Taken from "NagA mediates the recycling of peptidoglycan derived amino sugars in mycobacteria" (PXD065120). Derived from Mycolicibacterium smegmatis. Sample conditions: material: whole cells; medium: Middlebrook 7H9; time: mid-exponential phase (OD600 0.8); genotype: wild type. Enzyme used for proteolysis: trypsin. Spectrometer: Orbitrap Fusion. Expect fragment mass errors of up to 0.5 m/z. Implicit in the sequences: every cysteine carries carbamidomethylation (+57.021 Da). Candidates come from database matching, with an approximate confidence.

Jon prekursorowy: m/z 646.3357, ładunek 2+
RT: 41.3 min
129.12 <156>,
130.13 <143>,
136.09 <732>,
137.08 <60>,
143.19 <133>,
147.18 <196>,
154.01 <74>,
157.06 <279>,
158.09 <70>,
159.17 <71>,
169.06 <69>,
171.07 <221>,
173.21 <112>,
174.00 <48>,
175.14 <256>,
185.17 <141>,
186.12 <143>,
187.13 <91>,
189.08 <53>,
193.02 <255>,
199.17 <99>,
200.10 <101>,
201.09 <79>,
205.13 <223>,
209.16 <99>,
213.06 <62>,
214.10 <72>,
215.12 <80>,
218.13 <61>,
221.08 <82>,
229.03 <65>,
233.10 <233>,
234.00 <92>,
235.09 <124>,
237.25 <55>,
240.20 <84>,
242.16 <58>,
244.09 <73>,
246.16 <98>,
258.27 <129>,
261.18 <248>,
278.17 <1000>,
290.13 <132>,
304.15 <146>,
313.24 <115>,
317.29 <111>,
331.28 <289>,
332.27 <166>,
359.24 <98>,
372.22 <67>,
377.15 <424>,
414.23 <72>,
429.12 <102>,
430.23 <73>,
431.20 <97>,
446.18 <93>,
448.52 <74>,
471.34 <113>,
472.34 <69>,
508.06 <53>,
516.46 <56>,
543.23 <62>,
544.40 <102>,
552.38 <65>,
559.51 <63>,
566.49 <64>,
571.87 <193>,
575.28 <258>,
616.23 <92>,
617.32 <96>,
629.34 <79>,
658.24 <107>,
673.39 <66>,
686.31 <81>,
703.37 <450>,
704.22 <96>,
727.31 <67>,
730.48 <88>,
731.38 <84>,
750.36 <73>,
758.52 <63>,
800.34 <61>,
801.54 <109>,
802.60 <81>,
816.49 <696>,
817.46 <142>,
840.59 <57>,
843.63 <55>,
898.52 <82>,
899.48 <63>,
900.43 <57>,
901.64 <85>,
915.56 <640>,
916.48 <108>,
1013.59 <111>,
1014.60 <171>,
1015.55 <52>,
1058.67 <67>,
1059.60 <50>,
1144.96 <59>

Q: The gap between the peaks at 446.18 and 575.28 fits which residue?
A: Observed 129.10, residue mass 129.04, matched to glutamate (E).

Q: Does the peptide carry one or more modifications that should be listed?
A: Nope.

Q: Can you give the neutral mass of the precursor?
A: In daltons, 1290.657, from (m/z − 1.00728) × 2.

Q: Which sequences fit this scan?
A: YNVVLQEEAAR
Probability correct: 99%

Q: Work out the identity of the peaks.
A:
175.14 → y1
246.16 → y2
317.29 → y3
446.18 → y4
575.28 → y5
703.37 → y6
816.49 → y7
915.56 → y8
1014.60 → y9
278.17 → b2
377.15 → b3
157.06 → y1-H2O
686.31 → y6-NH3
898.52 → y8-NH3
261.18 → b2-NH3
359.24 → b3-H2O
704.22 → y6 isotope
817.46 → y7 isotope
916.48 → y8 isotope
1015.55 → y9 isotope